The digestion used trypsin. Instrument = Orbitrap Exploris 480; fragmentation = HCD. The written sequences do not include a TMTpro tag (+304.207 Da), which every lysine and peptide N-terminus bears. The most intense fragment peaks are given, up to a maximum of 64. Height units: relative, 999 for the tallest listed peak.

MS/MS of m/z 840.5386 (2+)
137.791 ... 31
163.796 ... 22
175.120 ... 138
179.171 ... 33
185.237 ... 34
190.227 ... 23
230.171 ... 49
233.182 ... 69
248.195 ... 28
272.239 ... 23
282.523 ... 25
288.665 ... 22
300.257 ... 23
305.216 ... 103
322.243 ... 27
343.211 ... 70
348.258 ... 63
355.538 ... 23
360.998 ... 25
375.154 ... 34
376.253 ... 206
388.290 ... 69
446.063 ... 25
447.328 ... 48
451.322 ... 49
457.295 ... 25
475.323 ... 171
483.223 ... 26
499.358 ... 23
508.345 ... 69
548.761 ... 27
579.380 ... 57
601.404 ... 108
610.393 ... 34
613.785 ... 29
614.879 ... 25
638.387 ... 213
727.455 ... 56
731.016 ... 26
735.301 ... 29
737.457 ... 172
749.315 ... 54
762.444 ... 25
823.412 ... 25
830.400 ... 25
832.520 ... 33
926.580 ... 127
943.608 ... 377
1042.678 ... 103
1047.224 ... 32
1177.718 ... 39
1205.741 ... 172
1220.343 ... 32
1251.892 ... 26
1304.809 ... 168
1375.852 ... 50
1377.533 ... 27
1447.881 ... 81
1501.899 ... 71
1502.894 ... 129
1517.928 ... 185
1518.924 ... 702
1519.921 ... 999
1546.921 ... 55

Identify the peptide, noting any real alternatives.
AVYVPAKPAR 0.90

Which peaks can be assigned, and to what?
175.120: y1; 305.216: tag ion; 343.211: y3; 348.258: a1; 376.253: b1; 447.328: a2; 475.323: b2; 601.404: int(PAK); 610.393: a3; 638.387: b3; 737.457: b4; 926.580: y6-NH3; 943.608: y6; 1042.678: y7; 1205.741: y8; 1304.809: y9

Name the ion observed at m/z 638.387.
The annotation at m/z 638.387 is b3, which stands for the first 3 residues (AVY), charge 1+.